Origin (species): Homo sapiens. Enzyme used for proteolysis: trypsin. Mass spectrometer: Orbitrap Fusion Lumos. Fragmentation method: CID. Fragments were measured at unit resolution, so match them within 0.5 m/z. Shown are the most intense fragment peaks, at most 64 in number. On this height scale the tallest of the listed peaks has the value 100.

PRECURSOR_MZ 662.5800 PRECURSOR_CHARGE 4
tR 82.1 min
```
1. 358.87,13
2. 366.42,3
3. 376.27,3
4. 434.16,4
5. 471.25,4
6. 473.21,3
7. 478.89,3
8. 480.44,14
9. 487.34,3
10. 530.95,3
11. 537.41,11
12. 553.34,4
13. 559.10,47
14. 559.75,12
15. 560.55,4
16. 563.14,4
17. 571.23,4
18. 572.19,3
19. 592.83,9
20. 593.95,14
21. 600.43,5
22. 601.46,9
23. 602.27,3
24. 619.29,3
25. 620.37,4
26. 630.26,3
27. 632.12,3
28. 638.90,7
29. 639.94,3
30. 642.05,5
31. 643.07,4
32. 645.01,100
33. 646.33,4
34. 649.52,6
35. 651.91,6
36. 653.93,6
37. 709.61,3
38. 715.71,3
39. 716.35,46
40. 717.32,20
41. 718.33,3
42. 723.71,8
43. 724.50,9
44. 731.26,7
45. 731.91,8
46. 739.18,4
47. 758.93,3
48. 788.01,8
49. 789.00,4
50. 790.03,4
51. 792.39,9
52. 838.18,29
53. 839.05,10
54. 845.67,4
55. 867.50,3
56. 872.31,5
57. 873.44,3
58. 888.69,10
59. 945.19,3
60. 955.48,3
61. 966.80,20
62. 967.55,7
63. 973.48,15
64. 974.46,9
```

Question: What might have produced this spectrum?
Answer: IC[Carbamidomethyl]ANHYITPMMELK[TMT6plex]PNAGSDR
Chance of being right: 99%

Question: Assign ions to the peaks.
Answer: y7²⁺ = 358.87 | y4 = 434.16 | y8²⁺ = 537.41 | y13³⁺ = 559.10 | y9²⁺ = 593.95 | b10²⁺ = 601.46 | y6 = 619.29 | b14³⁺ = 645.01 | y7 = 716.35 | y7 M+1 = 717.32 | y11²⁺ = 723.71 | y19³⁺ = 792.39 | y13²⁺ = 838.18 | b7 = 872.31 | b7 M+1 = 873.44 | y14²⁺ = 888.69 | b8-H2O = 955.48 | b14²⁺ = 966.80 | b8 = 973.48 | b8 M+1 = 974.46